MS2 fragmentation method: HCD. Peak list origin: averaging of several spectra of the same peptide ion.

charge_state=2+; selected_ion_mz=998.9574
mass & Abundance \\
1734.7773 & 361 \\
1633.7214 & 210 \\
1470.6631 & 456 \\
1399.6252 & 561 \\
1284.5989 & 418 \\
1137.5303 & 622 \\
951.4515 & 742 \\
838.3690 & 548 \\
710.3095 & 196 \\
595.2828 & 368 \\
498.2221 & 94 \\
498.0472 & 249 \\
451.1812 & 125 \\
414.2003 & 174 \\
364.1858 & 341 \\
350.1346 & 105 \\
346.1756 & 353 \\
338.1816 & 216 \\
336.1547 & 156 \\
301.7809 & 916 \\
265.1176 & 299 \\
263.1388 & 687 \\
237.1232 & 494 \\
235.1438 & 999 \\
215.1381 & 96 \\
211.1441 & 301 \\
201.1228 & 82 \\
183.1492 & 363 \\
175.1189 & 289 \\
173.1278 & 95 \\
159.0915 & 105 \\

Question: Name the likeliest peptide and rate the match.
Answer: YVTYADFWIQDQEYR
How sure: 99%

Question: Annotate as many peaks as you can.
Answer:
159.0915	Imm-W
173.1278	internal VT-CO
175.1189	y1
201.1228	internal VT
235.1438	a2
237.1232	internal TY-CO
263.1388	b2
265.1176	internal TY
336.1547	internal TYA
338.1816	y2
346.1756	b3-H2O
350.1346	internal YAD
364.1858	b3
451.1812	internal TYAD
595.2828	y4
710.3095	y5
838.3690	y6
951.4515	y7
1137.5303	y8
1284.5989	y9
1399.6252	y10
1470.6631	y11
1633.7214	y12
1734.7773	y13

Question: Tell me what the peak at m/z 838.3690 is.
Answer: The identity of the m/z 838.3690 peak is y6: the last 6 residues (QDQEYR), charge 1+.

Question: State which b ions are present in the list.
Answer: b2 and b3.